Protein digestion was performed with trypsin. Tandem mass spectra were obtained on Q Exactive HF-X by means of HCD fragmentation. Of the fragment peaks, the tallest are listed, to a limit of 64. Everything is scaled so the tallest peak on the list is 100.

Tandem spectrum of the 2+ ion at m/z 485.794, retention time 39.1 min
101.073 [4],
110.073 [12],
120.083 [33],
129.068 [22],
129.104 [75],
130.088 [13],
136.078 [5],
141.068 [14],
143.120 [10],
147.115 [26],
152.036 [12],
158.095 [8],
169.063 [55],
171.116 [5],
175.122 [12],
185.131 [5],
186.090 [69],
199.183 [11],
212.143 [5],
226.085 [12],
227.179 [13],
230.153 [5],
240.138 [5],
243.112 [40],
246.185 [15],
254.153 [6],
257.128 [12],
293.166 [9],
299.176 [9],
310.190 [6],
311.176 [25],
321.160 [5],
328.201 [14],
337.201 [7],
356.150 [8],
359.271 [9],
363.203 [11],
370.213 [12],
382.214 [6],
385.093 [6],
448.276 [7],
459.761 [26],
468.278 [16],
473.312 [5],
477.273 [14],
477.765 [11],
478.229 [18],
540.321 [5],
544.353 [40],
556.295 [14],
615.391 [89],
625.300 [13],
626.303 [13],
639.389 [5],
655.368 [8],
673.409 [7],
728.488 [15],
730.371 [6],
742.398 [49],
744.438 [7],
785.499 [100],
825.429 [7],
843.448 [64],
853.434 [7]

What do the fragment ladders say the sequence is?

Since the precursor at m/z 485.794 has charge 2+, its neutral mass is 969.573 Da.

y series, C-terminal residue first, counted from water plus a proton (19.018):
y1 147.115: +128.097 = K
y2 246.185: +99.070 = V
y3 359.271: +113.086 = L/I
y5 544.353: +185.082 = maybe A + N, or G + Q; order not shown
y6 615.391: +71.038 = A
y8 785.499: +170.108 = maybe A + V, or G + L/I; order not shown
MH+ - last y ion: 185.08 = maybe A + N, or G + Q; order not shown

b ladder, read from the N-terminal end, beginning with a proton (1.007):
b2 186.090: +185.083 = maybe A + N, or G + Q; order not shown
b3 243.112: +57.022 = G

Joining the ladders at b 243.112 and y 615.391: 113.09 = L/I

Reading, N- to C-terminus: (185.083 Da)GLA(185.082 Da)LVK (unresolved stretches are given as masses). Mass does not tell L from I, so L stands for either.

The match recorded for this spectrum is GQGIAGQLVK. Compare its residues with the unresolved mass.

GQ weighs 185.080, for the gap of 185.083.
GQ weighs 185.080, for the gap of 185.082.
The whole peptide comes to 969.561 Da, against 969.573 measured.

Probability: 99%
Identified fragments: 785.50 -> y8, 615.39 -> y6, 129.10 -> y1-H2O, 186.09 -> b2, 169.06 -> b2-NH3, 544.35 -> y5, 243.11 -> b3, 147.12 -> y1, 129.07 -> int AG, 246.19 -> y2, 130.09 -> y1-NH3, 370.21 -> int QGIA, 257.13 -> int AGQ, 226.09 -> b3-NH3, 143.12 -> int GI-CO, 359.27 -> y3, 299.18 -> int QGI, 158.10 -> a2, 185.13 -> int IA, 171.12 -> int GI, 101.07 -> imm Q